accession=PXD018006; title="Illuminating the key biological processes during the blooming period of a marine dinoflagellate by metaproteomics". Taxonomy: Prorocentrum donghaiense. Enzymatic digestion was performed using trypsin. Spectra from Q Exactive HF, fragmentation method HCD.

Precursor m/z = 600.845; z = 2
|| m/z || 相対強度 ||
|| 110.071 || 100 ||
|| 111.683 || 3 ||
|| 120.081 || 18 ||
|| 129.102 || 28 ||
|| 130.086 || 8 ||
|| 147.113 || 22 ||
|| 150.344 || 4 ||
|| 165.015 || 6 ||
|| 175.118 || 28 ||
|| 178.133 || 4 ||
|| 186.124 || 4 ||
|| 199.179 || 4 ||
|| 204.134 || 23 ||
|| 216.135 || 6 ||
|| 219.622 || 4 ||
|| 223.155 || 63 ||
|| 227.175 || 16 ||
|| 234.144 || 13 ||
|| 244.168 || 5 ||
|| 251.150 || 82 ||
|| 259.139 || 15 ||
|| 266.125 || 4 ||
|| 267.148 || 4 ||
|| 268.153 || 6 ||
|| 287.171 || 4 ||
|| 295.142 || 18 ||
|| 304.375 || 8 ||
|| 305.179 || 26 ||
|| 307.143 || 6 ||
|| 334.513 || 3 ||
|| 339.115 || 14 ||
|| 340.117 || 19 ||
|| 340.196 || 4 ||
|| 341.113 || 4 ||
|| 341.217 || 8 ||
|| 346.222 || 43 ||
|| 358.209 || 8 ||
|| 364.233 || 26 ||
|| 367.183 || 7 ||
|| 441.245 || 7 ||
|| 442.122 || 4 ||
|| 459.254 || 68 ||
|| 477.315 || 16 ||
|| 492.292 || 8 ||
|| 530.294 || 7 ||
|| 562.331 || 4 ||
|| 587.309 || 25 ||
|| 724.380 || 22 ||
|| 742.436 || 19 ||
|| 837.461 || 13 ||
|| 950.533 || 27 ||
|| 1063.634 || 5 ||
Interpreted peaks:
ion	m/z
y1	147.113
y2	204.134
y3	305.179
y5	459.254
y6	530.294
y7	587.309
y8	724.380
y9	837.461
y10	950.533
y11	1063.634
b2	251.150
b3	364.233
b4	477.315
b7	742.436
y1-H2O	129.102
y1-NH3	130.086
y2-H2O	186.124
y3-H2O	287.171
y5-H2O	441.245
b3-H2O	346.222
a2	223.155
int. LL-CO	199.179
int. LL	227.175
int. HGA	266.125
immonium H	110.071
Interpretation: HLLLHGAPGTGK
Est. probability: 99%
Next best: none close
PTMs: none | Formula: C54H89N17O14 | Calculated monoisotopic mass: 1199.6775 Da | Share of listed intensity explained: 74% | Backbone bonds with an ion: 10 of 11 | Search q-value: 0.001 | Observed mass: 1199.675 Da | Order taken from the database: P8-G9